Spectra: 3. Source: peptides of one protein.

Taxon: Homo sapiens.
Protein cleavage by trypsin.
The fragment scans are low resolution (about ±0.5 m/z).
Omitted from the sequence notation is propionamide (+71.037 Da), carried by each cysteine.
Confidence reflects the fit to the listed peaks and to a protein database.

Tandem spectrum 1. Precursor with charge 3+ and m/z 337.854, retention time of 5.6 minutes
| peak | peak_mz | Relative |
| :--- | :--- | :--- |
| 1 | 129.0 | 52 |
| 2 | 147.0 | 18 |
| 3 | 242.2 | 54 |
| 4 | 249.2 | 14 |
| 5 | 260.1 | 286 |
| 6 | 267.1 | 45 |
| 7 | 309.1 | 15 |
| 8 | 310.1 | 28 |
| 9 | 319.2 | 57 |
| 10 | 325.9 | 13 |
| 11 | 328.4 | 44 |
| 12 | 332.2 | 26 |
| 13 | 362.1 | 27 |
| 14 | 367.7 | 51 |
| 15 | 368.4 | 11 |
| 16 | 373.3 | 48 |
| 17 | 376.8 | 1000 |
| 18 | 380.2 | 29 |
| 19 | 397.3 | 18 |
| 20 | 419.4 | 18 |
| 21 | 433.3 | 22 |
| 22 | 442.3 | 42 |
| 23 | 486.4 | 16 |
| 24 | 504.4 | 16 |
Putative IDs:
1. HELKEDIK, 0.99
Interpreted peaks: y1-H2O 129.0 | y2-H2O 242.2 | y2 260.1 | b2 267.1 | b5-H2O²⁺ 310.1 | b5²⁺ 319.2 | b3-H2O 362.1 | b6-H2O²⁺ 367.7 | y6²⁺ 373.3 | b6²⁺ 376.8 | b3 380.2 | b7²⁺ 433.3

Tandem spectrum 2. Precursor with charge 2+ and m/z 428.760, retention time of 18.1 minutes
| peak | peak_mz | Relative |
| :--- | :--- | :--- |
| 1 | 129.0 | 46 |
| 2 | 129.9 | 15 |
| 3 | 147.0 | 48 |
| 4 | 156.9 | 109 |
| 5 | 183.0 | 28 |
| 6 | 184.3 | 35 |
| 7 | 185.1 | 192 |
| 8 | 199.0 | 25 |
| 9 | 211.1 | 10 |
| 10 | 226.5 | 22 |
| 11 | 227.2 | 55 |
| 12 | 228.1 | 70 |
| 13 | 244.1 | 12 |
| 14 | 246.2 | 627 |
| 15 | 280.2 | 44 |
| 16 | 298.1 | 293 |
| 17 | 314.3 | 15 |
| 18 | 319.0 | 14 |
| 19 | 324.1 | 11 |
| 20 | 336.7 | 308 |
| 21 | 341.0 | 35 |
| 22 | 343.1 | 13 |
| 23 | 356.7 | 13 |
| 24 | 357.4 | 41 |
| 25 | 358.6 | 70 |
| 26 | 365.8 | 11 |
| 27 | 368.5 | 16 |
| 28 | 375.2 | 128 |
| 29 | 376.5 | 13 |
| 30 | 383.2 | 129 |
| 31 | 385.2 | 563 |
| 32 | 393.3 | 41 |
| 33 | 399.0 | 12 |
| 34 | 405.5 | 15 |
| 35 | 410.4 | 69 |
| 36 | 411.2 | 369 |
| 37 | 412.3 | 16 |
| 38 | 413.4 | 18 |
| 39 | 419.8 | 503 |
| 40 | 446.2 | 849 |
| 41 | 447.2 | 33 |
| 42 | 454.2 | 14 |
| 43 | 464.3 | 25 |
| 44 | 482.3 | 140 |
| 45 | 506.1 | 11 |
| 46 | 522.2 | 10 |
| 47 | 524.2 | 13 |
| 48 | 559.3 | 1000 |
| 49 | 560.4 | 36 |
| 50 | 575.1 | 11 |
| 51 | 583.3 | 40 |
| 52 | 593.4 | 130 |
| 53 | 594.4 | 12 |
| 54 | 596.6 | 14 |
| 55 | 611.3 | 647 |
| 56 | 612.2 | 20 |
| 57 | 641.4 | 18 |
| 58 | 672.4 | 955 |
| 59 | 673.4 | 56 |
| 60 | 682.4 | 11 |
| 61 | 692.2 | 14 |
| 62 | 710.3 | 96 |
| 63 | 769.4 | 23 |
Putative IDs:
1. SPILAEVK, 0.99
Interpreted peaks: y1-H2O 129.0 | y1 147.0 | a2 156.9 | b2 185.1 | y2-H2O 228.1 | y2 246.2 | b3 298.1 | y6²⁺ 336.7 | y3 375.2 | a4 383.2 | y7²⁺ 385.2 | b4-H2O 393.3 | b4 411.2 | b4 iso1 412.3 | p-H2O²⁺ 419.8 | y4 446.2 | y4 iso1 447.2 | b5-H2O 464.3 | b5 482.3 | y5 559.3 | y5 iso1 560.4 | a6 583.3 | b6-H2O 593.4 | b6-H2O iso1 594.4 | b6 611.3 | b6 iso1 612.2 | y6 672.4 | y6 iso1 673.4 | b7 710.3 | y7 769.4

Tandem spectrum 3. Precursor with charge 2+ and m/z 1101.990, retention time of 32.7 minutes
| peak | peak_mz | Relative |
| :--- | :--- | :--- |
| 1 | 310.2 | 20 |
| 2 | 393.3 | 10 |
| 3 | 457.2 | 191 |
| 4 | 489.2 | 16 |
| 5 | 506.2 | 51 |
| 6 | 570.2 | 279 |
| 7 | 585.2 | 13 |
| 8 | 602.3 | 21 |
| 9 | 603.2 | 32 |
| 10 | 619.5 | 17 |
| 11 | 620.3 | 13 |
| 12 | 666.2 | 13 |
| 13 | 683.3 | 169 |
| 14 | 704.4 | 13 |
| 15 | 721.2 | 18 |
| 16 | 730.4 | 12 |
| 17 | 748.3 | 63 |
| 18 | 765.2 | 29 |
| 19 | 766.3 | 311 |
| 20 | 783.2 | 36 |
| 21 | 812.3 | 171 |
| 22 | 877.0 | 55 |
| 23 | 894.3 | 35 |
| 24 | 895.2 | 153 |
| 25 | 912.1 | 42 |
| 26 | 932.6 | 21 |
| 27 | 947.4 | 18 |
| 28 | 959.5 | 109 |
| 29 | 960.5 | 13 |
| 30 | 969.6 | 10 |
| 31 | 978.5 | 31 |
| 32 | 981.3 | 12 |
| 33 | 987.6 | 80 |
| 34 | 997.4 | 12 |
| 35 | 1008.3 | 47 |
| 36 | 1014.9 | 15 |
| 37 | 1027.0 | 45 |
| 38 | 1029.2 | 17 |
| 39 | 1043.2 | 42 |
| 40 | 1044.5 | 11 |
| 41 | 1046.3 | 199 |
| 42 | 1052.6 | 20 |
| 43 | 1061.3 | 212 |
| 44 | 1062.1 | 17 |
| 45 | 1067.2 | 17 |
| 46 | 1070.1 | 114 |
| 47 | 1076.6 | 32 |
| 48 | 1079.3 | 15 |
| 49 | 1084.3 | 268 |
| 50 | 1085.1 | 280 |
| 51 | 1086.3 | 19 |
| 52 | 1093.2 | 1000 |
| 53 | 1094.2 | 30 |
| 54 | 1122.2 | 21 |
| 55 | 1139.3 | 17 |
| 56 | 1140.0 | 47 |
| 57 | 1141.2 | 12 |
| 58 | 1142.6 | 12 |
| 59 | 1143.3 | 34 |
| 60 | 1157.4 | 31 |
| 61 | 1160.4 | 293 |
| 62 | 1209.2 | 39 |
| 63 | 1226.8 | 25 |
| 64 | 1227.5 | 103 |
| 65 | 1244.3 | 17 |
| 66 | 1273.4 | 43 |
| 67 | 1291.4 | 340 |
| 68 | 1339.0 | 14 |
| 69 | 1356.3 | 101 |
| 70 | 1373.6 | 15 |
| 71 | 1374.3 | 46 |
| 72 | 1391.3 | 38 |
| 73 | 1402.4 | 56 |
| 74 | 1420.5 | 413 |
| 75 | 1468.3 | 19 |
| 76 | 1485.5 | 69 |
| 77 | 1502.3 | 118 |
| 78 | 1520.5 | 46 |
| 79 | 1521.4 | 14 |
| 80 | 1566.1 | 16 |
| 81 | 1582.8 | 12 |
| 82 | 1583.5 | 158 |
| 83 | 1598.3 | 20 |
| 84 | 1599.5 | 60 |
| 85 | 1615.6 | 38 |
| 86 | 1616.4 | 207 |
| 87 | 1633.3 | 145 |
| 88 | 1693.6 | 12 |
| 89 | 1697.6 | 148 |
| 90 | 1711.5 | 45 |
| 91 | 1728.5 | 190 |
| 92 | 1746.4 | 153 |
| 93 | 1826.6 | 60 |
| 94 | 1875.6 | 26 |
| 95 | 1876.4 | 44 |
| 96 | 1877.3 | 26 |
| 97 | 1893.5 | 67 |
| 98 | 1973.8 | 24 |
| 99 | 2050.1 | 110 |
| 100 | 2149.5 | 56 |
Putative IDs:
1. QTFENYEMNSFEILM(ox)YK, 0.99
Interpreted peaks: y3 457.2 | b4 506.2 | y4 570.2 | b5-H2O 602.3 | b5-NH3 603.2 | y5 683.3 | b6-H2O 765.2 | b6-NH3 766.3 | b6 783.2 | y6 812.3 | b7-H2O 894.3 | b7-NH3 895.2 | b7 912.1 | y7 959.5 | y7 iso1 960.5 | y15²⁺ 987.6 | b8 1043.2 | y8 1046.3 | p-H2O²⁺ 1093.2 | y9-NH3 1143.3 | b9 1157.4 | y9 1160.4 | b10-NH3 1227.5 | b10 1244.3 | y10-H2O 1273.4 | y10 1291.4 | b11-NH3 1374.3 | b11 1391.3 | y11-H2O 1402.4 | y11 1420.5 | b12-H2O 1502.3 | b12 1520.5 | b12 iso1 1521.4 | y12 1583.5 | b13-H2O 1615.6 | b13-NH3 1616.4 | b13 1633.3 | y13 1697.6 | b14-H2O 1728.5 | b14 1746.4 | y14 1826.6 | b15-H2O 1875.6 | b15-NH3 1876.4 | b15-NH3 iso1 1877.3 | b15 1893.5 | y15 1973.8

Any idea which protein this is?
Voltage-gated delayed rectifier potassium channel KCNH1 (KCNH1, O95259).

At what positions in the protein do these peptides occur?
QTFENYEMNSFEILMYK (85-101), SPILAEVK (904-911), HELKEDIK (931-938).

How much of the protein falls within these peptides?
Together they cover 33 out of 989 residues (3%).